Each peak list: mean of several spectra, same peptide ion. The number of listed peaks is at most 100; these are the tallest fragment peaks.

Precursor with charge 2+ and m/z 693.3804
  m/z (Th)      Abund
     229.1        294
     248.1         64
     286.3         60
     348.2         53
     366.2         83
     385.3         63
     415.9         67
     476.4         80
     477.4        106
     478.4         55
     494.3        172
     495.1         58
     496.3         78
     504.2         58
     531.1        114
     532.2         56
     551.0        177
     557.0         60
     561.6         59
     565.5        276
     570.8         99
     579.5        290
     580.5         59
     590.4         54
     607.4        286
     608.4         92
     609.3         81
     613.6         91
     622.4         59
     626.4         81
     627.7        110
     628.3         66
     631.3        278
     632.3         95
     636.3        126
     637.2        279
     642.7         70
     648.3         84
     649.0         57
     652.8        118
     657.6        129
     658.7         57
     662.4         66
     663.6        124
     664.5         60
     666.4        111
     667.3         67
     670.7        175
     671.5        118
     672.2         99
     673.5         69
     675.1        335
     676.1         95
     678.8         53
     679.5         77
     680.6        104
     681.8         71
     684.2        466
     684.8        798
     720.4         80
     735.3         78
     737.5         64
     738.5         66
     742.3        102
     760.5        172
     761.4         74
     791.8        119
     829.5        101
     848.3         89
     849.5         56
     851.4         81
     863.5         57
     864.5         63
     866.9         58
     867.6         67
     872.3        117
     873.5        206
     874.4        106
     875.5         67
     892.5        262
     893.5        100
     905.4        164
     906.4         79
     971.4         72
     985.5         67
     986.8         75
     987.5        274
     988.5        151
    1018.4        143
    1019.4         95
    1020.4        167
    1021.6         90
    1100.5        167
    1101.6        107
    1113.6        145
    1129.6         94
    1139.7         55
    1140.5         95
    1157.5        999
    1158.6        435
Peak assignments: 229.1 y2 +PL | 366.2 y3 +H | 494.3 y4 +Q | 631.3 y5 +H | 760.5 y6 +E | 873.5 y7 +L | 987.5 y8 +N | 1100.5 y9 +L | 551.0 y9 2+ | 607.4 y10 2+ +I | 286.3 b3 +TAI | 626.4 b6 +LNL | 892.5 b8 +EH | 1020.4 b9 +Q | 1157.5 b10 +H | 348.2 y3-H2O | 742.3 y6-H2O | 496.3 b5-NH3 | 737.5 b7-H2O | 1140.5 b10-NH3 | 864.5 a8 | 1129.6 a10 | 684.8 prec-H2O 2+ | 495.1 y4 isotope | 632.3 y5 isotope | 761.4 y6 isotope | 874.4 y7 isotope | 893.5 b8 isotope | 988.5 y8 isotope | 1021.6 b9 isotope | 1101.6 y9 isotope | 1158.6 b10 isotope
Interpretation: TAILNLEHQHPL
Chance of being right: 99%
Share of listed intensity explained: 47%
Bonds covered: 9 of 11
Source protein: Non-selective voltage-gated ion channel (por1, Q9P544)
Position in protein: 109-120
Protein's organism: Schizosaccharomyces pombe

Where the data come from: The specimen is from Schizosaccharomyces pombe. Method used for fragmentation: CID. MS2 resolution: low (0.5 m/z tolerance).